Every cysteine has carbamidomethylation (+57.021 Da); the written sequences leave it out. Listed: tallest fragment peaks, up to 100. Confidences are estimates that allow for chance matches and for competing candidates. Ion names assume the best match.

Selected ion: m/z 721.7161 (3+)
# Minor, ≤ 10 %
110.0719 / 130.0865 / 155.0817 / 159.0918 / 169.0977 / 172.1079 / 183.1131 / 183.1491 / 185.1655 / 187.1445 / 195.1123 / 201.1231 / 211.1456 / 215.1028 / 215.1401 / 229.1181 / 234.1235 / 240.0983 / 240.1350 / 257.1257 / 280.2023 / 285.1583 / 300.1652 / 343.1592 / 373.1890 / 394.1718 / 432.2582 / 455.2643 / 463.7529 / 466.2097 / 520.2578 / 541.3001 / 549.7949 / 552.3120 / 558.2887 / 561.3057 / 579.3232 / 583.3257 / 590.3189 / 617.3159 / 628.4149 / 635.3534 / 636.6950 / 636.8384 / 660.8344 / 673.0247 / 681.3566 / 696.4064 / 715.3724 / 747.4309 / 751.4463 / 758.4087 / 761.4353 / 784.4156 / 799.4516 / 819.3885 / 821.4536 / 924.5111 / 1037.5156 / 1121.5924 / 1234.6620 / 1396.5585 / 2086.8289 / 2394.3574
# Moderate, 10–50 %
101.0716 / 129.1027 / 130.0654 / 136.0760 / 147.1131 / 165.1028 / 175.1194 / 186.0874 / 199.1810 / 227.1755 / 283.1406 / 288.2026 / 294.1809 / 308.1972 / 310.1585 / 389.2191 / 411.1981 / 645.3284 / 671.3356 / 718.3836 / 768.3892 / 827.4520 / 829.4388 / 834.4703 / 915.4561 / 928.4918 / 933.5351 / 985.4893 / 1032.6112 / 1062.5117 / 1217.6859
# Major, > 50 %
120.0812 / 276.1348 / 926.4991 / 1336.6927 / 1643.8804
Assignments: 147.1131 is y1, 294.1809 is y2, 558.2887 is y4, 645.3284 is y5, 758.4087 is y6, 829.4388 is y7, 926.4991 is y8, 463.7529 is y8++, 1336.6927 is y12, 1643.8804 is y15, 276.1348 is b2, 389.2191 is b3, 520.2578 is b4, 617.3159 is b5, 827.4520 is b7, 924.5111 is b8, 129.1027 is y1-H2O, 130.0865 is y1-NH3, 799.4516 is a7, 155.0817 is internal-PG, 169.0977 is internal-PA, 183.1131 is internal-IS-H2O, 183.1491 is internal-PI-CO, 186.0874 is internal-GQ, 195.1123 is internal-PP, 201.1231 is internal-IS, 211.1456 is internal-PI, 257.1257 is internal-QQ, 283.1406 is internal-PGQ, 308.1972 is internal-PPI, 373.1890 is internal-QLM, 411.1981 is internal-PGQQ, 101.0716 is Q immonium, 120.0812 is F immonium, 136.0760 is Y immonium
Top candidate: FQLMPPIPGQQPAISTYFK (99%)
Precursor error: +1.4 ppm | Intensity explained: 59% | From protein: Clathrin heavy chain (Tb10.70.0830, Q38B01) | Residues: 403-421

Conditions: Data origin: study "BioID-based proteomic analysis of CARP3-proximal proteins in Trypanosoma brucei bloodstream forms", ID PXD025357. The biological source of the sample is Trypanosoma brucei. Peptides were produced with trypsin as the protease. These spectra were measured on Q Exactive. Multiply charged fragments may be listed at their singly charged m/z, since the data were charge-deconvoluted.